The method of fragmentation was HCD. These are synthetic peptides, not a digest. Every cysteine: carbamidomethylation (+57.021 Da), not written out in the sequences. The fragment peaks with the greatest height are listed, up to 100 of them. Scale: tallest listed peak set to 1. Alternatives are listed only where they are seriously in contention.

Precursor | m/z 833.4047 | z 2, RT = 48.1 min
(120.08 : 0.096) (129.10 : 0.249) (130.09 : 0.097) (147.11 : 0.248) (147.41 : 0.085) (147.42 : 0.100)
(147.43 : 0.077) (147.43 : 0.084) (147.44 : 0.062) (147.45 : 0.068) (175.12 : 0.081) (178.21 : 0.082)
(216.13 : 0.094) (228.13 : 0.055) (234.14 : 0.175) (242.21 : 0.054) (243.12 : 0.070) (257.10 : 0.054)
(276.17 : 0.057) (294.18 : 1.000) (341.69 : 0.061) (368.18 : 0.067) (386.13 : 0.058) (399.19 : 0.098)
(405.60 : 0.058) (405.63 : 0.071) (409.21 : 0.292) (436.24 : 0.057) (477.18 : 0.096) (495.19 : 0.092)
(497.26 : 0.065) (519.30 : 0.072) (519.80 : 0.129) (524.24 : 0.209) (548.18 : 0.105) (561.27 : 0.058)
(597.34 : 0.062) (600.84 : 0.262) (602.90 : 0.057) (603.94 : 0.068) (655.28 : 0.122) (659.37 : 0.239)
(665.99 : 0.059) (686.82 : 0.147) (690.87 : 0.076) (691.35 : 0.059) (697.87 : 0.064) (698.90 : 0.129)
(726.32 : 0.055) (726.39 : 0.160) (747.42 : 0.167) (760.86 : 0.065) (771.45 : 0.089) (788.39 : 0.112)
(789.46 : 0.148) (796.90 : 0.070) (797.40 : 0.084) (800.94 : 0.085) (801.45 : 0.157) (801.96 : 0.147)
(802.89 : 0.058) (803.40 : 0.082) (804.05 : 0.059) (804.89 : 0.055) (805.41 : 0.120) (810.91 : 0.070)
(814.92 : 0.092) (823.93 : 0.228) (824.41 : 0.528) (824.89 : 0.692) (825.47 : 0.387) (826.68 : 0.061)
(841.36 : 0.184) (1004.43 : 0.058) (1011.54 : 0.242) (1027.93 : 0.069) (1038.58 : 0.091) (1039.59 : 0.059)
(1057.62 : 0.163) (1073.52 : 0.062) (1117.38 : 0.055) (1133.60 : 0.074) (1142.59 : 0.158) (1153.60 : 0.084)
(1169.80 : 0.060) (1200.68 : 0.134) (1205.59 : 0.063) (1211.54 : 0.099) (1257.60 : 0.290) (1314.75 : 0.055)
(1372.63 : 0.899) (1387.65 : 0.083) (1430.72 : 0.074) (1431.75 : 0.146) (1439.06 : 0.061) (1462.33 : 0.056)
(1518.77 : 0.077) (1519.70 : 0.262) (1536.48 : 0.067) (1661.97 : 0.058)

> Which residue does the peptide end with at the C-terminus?
Lysine, written K.

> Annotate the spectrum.
| m/z | ion |
|---|---|
| 120.08 | Imm-F |
| 129.10 | y1-H2O |
| 130.09 | y1-NH3 |
| 147.11 | y1 |
| 276.17 | y2-H2O |
| 294.18 | y2 |
| 409.21 | y3 |
| 497.26 | b9-H2O^2 |
| 524.24 | y4 |
| 548.18 | internal-WMDD |
| 597.34 | b6 |
| 655.28 | y5 |
| 686.82 | b12^2 |
| 726.39 | b7 |
| 824.41 | precursor-H2O^2 |
| 824.89 | precursor-NH3^2 |
| 825.47 | b8 |
| 841.36 | y6 |
| 1011.54 | b9 |
| 1142.59 | b10 |
| 1211.54 | y10 |
| 1257.60 | b11 |
| 1372.63 | b12 |
| 1519.70 | b13 |

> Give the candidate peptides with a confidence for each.
- NALRAAEVWMDDFK: 0.99

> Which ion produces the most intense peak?
The signal at m/z 294.18 is annotated y2: the last 2 residues (FK), charge 1+.

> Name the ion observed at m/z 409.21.
The ion y3 gives the peak at m/z 409.21; it corresponds to the last 3 residues (DFK), charge 1+.

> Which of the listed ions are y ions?
y1, y2, y3, y4, y5, y6 and y10.